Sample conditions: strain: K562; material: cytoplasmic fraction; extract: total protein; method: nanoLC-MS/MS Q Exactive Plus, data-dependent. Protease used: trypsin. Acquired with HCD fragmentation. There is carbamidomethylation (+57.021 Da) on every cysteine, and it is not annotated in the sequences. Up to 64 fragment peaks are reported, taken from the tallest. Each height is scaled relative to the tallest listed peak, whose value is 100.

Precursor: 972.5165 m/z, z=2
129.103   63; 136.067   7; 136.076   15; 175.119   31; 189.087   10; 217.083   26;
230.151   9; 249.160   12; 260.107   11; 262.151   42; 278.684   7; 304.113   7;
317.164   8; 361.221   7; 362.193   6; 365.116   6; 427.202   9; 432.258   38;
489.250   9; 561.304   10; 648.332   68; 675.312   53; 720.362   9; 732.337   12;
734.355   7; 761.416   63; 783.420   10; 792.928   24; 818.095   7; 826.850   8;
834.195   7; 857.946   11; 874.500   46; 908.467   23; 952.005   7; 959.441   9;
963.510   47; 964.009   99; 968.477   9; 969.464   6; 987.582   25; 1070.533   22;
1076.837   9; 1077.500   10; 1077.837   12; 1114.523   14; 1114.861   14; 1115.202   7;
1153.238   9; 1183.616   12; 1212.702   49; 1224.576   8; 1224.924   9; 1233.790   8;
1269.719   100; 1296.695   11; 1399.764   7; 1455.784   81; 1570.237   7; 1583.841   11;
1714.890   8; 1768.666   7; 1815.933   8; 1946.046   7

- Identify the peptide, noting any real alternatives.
  KTMQGEGPQLLLSEAVSR
Confidence in the match: 99%

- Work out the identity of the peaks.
  175.119 is y1, 189.087 is SE-CO internal, 217.083 is SE internal, 230.151 is b2, 260.107 is MQ internal, 262.151 is y2, 361.221 is y3, 432.258 is y4, 489.250 is b4, 561.304 is y5, 648.332 is y6, 675.312 is b6, 732.337 is b7, 761.416 is y7, 783.420 is y15-H2O++, 857.946 is y16++, 874.500 is y8, 908.467 is y17++, 963.510 is precursor-H2O++, 964.009 is precursor-NH3++, 987.582 is y9, 1070.533 is b10, 1183.616 is b11, 1212.702 is y11, 1269.719 is y12, 1296.695 is b12, 1455.784 is y14, 1714.890 is y16, 1815.933 is y17

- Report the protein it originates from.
  Large proline-rich protein BAG6 (BAG6, P46379), residues 1052 to 1069.

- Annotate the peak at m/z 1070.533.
  Ion b10 is the peak at m/z 1070.533: the first 10 residues (KTMQGEGPQL), charge 1+.

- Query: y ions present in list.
  y1, y2, y3, y4, y5, y6, y7, y8, y9, y11, y12, y14, y16 and y17.

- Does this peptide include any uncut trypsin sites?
  The count is 1, after K1.